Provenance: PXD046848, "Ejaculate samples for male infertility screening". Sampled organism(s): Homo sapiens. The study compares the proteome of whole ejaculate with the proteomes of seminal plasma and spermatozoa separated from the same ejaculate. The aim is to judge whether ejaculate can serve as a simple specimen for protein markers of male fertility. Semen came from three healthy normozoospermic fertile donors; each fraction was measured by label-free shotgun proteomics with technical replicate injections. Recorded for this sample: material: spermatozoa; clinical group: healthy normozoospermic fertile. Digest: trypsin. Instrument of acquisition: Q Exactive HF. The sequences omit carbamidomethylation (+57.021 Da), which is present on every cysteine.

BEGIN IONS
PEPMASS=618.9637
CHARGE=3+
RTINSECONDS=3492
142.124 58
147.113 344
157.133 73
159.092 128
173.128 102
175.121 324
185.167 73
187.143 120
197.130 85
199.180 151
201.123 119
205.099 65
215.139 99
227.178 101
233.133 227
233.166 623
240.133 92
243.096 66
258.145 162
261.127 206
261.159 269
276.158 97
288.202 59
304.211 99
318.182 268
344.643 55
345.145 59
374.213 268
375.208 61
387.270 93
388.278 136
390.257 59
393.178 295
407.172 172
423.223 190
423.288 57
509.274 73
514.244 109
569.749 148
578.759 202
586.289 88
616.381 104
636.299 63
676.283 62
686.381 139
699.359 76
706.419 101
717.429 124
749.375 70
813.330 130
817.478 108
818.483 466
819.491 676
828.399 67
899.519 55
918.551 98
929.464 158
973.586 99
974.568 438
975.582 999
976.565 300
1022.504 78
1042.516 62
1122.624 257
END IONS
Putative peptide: PPYASCHLTELYFEK (confident)
Molecular formula: C86H123N19O25S | Theoretical neutral mass: 1853.8658 Da | Precursor error: +1.9 ppm | Intensity explained: 19% | Protein's organism: Homo sapiens | Precursor neutral mass: 1853.869 Da | Cleavage: one end was not made by the enzyme
Peaks accounted for: 147.11 y1; 276.16 y2; 423.22 y3; 586.29 y4; 699.36 y5; 828.40 y6; 929.46 y7; 676.28 b6; 813.33 b7; 407.17 b7(2+); 514.24 b9(2+); 578.76 b10(2+); 258.15 y2-H2O; 569.75 b10-H2O(2+)